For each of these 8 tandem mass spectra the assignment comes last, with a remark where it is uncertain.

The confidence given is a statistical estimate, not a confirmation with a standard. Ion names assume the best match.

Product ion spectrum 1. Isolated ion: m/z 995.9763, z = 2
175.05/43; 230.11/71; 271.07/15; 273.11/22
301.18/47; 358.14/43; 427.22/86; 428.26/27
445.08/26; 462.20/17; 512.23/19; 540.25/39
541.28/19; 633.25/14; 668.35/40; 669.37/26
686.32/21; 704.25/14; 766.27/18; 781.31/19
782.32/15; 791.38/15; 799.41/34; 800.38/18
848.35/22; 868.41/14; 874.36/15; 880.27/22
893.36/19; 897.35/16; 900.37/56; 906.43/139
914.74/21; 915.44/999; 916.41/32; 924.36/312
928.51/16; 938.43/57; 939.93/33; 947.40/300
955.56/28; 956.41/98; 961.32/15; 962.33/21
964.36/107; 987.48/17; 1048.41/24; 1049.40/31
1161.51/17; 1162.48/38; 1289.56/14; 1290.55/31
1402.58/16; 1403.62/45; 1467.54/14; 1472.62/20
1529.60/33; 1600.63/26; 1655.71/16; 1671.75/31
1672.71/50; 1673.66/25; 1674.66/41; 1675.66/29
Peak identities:
175.05,y1
462.20,y4
633.25,y6
301.18,b1
799.41,b6
1672.71,y16-H2O
427.22,b3-H2O
540.25,b4-H2O
668.35,b5-H2O
868.41,b7-H3PO4
955.56,b8-H3PO4
273.11,a1
947.40,parent-H3PO4++
428.26,b3-H2O isotope
541.28,b4-H2O isotope
800.38,b6 isotope
Suggested sequence: [+229.1629]-AGSLQLS[+79.9663]SM[+15.9949]SAGNSSLR (confidence 0.50); or [+229.1629]-AGSLQLSS[+79.9663]M[+15.9949]SAGNSSLR (confidence 0.40); or [+229.1629]-AGS[+79.9663]LQLSSM[+15.9949]SAGNSSLR (confidence 0.10)
Same sequence; the site is what is uncertain.
Neutral mass: 1989.938 Da

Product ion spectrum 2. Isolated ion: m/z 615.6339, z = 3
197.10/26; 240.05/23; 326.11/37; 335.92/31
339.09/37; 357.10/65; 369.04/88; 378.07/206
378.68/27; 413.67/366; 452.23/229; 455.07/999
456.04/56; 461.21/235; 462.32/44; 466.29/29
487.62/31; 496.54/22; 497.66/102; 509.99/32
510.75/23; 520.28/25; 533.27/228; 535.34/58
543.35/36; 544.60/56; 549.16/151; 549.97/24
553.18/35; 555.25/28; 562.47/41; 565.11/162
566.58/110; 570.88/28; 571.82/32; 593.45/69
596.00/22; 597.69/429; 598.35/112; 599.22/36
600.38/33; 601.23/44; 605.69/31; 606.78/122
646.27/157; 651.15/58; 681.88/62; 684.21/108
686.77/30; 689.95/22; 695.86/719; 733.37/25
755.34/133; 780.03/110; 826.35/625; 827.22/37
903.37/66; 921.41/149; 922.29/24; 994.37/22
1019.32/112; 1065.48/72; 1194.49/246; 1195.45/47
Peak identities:
455.07,y4
651.15,y6
1019.32,y10
555.25,b3
684.21,b4
755.34,b5
378.07,b5++
826.35,b6
413.67,b6++
994.37,b8
497.66,b8++
1065.48,b9
533.27,b9++
1194.49,b10
597.69,b10++
646.27,b11++
695.86,b12++
780.03,b14++
357.10,y4-H3PO4
553.18,y6-H3PO4
921.41,y10-H3PO4
456.04,y4 isotope
827.22,b6 isotope
1195.45,b10 isotope
Suggested sequence: [+229.1629]-EPVEAAPAAEPVPAS[+79.9663]T (confidence 0.60); or [+229.1629]-EPVEAAPAAEPVPAST[+79.9663] (confidence 0.35)
Same sequence; the site is what is uncertain.
Neutral mass: 1843.880 Da

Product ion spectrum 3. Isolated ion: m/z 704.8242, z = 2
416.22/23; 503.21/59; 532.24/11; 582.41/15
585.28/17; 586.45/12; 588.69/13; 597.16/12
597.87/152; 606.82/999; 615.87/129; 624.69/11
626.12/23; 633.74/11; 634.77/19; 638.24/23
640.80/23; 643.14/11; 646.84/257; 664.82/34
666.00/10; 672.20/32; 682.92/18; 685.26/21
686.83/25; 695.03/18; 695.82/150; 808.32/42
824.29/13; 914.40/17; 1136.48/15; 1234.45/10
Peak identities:
416.22,y3
503.21,y4
626.12,b3
685.26,y6-H3PO4
914.40,y8-H3PO4
808.32,b5-H3PO4
1136.48,b8-H3PO4
695.82,parent-H2O++
Suggested sequence: [+229.1629]-S[+79.9663]TQS[+79.9663]LSLQR (confidence 0.85); or [+229.1629]-ST[+79.9663]QS[+79.9663]LSLQR (confidence 0.10)
Same sequence; the site is what is uncertain.
Formula: C49[13C]4H96N15[15N]O24P2 | Mass error: -1.8 ppm | Backbone bonds with an ion: 3 of 8 | Neutral mass: 1407.634 Da

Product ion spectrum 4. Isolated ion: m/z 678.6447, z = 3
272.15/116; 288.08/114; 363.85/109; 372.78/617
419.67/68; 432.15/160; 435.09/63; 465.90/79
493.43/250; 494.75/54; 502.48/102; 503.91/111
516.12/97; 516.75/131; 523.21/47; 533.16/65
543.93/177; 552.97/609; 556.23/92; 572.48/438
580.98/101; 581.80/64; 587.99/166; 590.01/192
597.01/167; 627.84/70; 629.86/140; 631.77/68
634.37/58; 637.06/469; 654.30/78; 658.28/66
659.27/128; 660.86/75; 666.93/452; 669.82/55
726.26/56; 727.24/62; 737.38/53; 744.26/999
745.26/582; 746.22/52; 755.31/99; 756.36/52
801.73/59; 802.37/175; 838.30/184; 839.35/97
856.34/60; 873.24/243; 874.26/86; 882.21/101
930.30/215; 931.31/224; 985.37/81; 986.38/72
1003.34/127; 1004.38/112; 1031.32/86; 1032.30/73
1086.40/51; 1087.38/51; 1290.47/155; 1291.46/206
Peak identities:
272.15,y2
432.15,y3
533.16,y4
744.26,y6
372.78,y6++
873.24,y7
930.30,y8
465.90,y8++
1031.32,y9
590.01,y10++
654.30,b4
755.31,b5
856.34,b6
1003.34,b7
552.97,b8++
1290.47,b10
802.37,b13++
882.21,b14++
726.26,y6-H2O
556.23,b4-H3PO4
838.30,b6-H2O
985.37,b7-H2O
1086.40,b8-H2O
503.91,b8-H3PO4++
543.93,b8-H2O++
572.48,b9-H2O++
597.01,b10-H3PO4++
516.12,y9++ or y4-NH3
745.26,y6 isotope
756.36,b5 isotope
839.35,b6-H2O isotope
874.26,y7 isotope
Suggested sequence: [+229.1629]-AS[+79.9663]SVTTFTGEPNTC[+57.0215]PR (confidence 0.50); or [+229.1629]-ASS[+79.9663]VTTFTGEPNTC[+57.0215]PR (confidence 0.45)
Same sequence; the site is what is uncertain.
Neutral mass: 2032.912 Da

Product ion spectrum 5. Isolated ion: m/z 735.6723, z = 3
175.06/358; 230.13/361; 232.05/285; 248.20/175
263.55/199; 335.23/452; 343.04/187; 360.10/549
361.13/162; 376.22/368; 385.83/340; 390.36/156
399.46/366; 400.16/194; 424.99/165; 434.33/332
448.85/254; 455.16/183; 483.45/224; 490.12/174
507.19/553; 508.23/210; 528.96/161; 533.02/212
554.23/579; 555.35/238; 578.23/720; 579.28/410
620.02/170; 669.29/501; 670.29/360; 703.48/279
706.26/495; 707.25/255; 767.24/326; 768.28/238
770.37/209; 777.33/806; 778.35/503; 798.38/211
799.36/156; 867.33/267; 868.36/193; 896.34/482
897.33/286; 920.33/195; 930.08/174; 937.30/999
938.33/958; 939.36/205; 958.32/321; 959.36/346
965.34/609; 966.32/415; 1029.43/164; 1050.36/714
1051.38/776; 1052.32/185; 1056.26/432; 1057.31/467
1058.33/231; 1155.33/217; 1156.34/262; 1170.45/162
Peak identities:
175.06,y1
360.10,y3
507.19,y4
578.23,y5
706.26,y6
777.33,y7
937.30,y8
1050.36,y9
767.24,b5
896.34,b6
1056.26,b7
1155.33,b8
343.04,y3-NH3
490.12,y4-NH3
920.33,y8-NH3
455.16,b3-H3PO4
554.23,b4-H3PO4
669.29,b5-H3PO4
798.38,b6-H3PO4
958.32,b7-H3PO4
1170.45,b9-H3PO4
361.13,y3 isotope
508.23,y4 isotope
555.35,b4-H3PO4 isotope
707.25,y6 isotope
778.35,y7 isotope
897.33,b6 isotope
Suggested sequence: [+229.1629]-GVS[+79.9663]VDEC[+57.0215]VLC[+57.0215]AQAFGQR (confidence 0.99)
Formula: C86[13C]4H147N25[15N]O32PS2 | Mass error: -0.3 ppm | Backbone bonds with an ion: 11 of 16 | Neutral mass: 2203.995 Da

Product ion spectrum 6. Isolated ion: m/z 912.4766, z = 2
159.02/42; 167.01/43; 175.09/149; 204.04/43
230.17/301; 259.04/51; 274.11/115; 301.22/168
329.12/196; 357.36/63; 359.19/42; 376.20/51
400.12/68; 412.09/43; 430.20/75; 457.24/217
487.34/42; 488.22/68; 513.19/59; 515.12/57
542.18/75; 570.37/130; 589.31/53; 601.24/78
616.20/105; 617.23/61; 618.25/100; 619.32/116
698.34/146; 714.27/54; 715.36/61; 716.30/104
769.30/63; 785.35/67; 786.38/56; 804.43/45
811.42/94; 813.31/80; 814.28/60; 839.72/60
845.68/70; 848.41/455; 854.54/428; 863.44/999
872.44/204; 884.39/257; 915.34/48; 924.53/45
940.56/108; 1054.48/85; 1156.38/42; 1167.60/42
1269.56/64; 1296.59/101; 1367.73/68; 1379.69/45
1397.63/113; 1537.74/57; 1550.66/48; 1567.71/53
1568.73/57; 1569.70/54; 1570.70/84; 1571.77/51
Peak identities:
175.09,y1
274.11,y2
884.39,y7
1367.73,y11
329.12,b1
457.24,b2
570.37,b3
698.34,b4
811.42,b5
940.56,b6
1054.48,b7
1167.60,b8
1296.59,b9
1550.66,b11
430.20,y4-H3PO4
786.38,y7-H3PO4
915.34,y8-H3PO4
1156.38,y10-H3PO4
1269.56,y11-H3PO4
1397.63,y12-H3PO4
301.22,a1
542.18,a3
863.44,parent-H3PO4++
Suggested sequence: [+229.1629]-VQIQLENLESS[+79.9663]VR (confidence 0.60); or [+229.1629]-VQIQLENLES[+79.9663]SVR (confidence 0.40)
Same sequence; the site is what is uncertain.
Neutral mass: 1822.939 Da

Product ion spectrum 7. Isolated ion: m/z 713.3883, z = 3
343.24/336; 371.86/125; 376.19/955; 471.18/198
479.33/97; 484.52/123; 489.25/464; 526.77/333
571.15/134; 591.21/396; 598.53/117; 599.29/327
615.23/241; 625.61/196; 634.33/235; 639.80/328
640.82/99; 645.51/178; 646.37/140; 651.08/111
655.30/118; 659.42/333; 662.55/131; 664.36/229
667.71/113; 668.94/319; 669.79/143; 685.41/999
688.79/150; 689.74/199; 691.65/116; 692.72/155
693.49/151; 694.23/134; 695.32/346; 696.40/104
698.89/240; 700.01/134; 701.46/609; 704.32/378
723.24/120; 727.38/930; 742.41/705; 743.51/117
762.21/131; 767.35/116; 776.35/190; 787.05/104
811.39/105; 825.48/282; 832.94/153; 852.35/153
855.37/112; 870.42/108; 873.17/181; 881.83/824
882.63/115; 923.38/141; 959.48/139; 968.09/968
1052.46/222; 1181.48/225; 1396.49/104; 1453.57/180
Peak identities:
376.19,y1
489.25,y2
685.41,y4
742.41,y5
371.86,y5++
870.42,y6
479.33,y7++
852.35,b5
923.38,b6
1052.46,b7
526.77,b7++
1181.48,b8
591.21,b8++
1396.49,b10
1453.57,b11
727.38,b11++
881.83,b14++
689.74,b10-H2O++
343.24,b1 or y4++
698.89,b10++ or y11-H2O++
776.35,b13-H3PO4++ or b12++
825.48,b6-H3PO4 or b13++
832.94,b14-H3PO4++ or y13-H2O++
743.51,y5 isotope
Suggested sequence: [+229.1629]-LLS[+79.9663]TQAEESQGPVLK[+229.1629] (confidence 0.75); or [+229.1629]-LLST[+79.9663]QAEESQGPVLK[+229.1629] (confidence 0.25)
Same sequence; the site is what is uncertain.
Neutral mass: 2137.143 Da

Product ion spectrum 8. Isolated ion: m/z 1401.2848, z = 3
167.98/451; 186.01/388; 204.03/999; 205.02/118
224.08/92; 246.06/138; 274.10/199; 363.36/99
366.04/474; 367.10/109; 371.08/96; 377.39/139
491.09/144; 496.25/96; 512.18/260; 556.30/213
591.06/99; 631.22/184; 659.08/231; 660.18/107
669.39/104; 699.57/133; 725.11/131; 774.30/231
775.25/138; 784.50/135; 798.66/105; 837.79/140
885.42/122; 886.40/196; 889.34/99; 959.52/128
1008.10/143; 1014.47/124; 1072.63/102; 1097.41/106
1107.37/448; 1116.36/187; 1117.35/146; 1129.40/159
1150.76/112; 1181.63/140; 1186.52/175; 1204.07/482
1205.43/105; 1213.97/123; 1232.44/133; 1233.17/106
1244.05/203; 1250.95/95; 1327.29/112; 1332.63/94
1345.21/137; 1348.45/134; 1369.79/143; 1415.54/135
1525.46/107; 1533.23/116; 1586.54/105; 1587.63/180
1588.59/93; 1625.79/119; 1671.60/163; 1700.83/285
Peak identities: nothing assigned
Suggested sequence: not identified
Neutral mass: 4200.833 Da

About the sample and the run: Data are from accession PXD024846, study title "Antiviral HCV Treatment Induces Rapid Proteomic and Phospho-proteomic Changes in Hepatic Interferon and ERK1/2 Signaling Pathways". Sample: Homo sapiens. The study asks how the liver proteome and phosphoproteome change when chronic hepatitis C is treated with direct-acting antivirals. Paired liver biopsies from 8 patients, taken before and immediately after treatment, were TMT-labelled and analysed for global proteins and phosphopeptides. Instrument for these spectra: Orbitrap Fusion. MS2 resolution: low (0.5 m/z tolerance).